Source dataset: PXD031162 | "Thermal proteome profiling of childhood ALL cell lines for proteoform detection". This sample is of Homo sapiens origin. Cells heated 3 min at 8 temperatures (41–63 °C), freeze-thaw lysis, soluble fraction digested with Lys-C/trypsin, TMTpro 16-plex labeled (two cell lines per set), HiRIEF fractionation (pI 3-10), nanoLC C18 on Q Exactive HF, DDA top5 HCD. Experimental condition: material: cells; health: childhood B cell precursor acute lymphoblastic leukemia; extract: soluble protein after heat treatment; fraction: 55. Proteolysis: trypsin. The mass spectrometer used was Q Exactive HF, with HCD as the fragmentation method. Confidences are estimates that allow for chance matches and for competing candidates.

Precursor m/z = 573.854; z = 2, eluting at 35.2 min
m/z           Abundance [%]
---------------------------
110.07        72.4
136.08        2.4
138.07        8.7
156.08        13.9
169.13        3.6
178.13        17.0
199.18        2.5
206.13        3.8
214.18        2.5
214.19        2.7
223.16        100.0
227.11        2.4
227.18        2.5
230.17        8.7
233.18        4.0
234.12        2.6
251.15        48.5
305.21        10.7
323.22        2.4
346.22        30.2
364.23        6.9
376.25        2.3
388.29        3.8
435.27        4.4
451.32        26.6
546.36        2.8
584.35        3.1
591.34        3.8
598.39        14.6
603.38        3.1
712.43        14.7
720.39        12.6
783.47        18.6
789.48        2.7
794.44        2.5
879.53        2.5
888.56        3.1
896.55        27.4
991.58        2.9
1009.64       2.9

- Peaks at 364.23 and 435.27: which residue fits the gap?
  The distance between the peaks is 71.04, which fits the residue mass of alanine (A), 71.04.

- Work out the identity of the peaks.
  H immonium: 110.07
IL-CO internal: 199.18
a2+: 223.16
IL internal: 227.18
b2+: 251.15
tag ion: 305.21
b3-H2O+: 346.22
b3+: 364.23
b4+: 435.27
y1+: 451.32
y2+: 598.39
y3+: 712.43
y4+: 783.47
y5-NH3+: 879.53
y5+: 896.55
y6+: 1009.64

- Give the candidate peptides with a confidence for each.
  1. HILANFK(+304.21) (prob. 99%)

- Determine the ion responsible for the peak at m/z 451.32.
  What appears at m/z 451.32 is y1+, namely the last residue (K), charge 1+.